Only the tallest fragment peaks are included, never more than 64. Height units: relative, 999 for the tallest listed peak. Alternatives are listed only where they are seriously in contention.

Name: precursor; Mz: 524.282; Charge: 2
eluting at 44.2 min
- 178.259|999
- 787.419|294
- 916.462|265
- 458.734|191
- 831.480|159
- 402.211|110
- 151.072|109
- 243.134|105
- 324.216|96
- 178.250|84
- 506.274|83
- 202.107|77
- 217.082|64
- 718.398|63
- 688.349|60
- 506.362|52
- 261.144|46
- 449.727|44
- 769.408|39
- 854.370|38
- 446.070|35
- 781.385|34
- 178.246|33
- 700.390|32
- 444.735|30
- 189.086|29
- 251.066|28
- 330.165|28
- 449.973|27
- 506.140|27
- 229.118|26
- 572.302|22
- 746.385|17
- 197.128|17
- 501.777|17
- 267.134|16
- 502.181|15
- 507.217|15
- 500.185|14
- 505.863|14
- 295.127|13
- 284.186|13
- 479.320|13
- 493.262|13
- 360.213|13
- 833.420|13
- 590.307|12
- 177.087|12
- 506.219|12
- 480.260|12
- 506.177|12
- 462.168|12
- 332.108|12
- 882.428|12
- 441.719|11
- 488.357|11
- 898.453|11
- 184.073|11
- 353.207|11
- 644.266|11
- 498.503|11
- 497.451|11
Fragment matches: 261.144 y2; 360.213 y3; 590.307 y5; 718.398 y6; 831.480 y7; 217.082 b2; 330.165 b3; 688.349 b6; 787.419 b7; 916.462 b8; 458.734 b8++; 243.134 y2-H2O; 700.390 y6-H2O; 769.408 b7-H2O; 898.453 b8-H2O; 449.727 b8-H2O++; 189.086 a2
Candidate: SELKETVEL - 99%
Formula: C45H78N10O18 | Monoisotopic mass: 1046.5496 Da | Backbone bonds with an ion: 6 of 8 | From protein: Golgin subfamily A member 2 (GOLGA2, Q08379) | Taxon: Homo sapiens | Neutral mass: 1046.549 Da | Residues whose order the peaks leave open: S1-E2, E5-T6

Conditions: Organism: Homo sapiens. Recorded for this sample: material: brain tumor tissue; clinical group: medulloblastoma; extract: HLA class I immunoprecipitation (W6/32). The peptides were analyzed without enzymatic digestion. The spectra come from Orbitrap Fusion Lumos, and fragmentation was by CID.